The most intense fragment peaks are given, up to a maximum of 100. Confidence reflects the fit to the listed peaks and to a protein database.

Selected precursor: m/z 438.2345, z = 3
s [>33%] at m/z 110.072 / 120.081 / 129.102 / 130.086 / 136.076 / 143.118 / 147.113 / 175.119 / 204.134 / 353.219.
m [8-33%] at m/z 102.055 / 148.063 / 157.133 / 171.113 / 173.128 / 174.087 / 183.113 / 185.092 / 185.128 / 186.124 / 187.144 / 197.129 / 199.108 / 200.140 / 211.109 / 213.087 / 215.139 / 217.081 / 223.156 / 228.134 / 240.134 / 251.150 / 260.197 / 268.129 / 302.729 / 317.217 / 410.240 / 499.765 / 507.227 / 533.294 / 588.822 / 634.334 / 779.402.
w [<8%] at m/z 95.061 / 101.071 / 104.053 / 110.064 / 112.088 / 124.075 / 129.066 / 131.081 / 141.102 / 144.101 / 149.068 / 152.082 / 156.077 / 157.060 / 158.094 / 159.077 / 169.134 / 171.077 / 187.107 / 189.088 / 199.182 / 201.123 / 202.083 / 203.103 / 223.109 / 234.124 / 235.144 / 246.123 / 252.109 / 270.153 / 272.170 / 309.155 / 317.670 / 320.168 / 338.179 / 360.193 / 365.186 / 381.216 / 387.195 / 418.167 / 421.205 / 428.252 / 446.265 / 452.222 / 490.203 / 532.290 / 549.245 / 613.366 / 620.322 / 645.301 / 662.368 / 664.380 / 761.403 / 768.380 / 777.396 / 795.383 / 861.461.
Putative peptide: NSLHNLTSEIGK
Estimated probability: 99%
Modifications: none | Chemical formula: C55H93N17O20 | Intensity explained: 37% | Cleavages seen: 9 of 11 | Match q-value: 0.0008
Annotated peaks:
ion	m/z
y1	147.113
y2	204.134
y3	317.217
y4	446.265
y5	533.294
y6	634.334
y6++	317.670
y8	861.461
y9++	499.765
b2	202.083
b4	452.222
y1-H2O	129.102
y1-NH3	130.086
y2-H2O	186.124
y2-NH3	187.107
y4-H2O	428.252
y6-NH3++	309.155
b5-NH3	549.245
a2	174.087
int. SLH-H2O	320.168
int. SLH	338.179
Imm-E	102.055
Imm-H	110.072

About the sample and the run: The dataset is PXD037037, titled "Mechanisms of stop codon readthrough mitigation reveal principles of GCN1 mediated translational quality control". Species in the dataset: Caenorhabditis elegans and Homo sapiens. Cleaved with trypsin. Mass spectrometer Q Exactive HF, fragmentation HCD.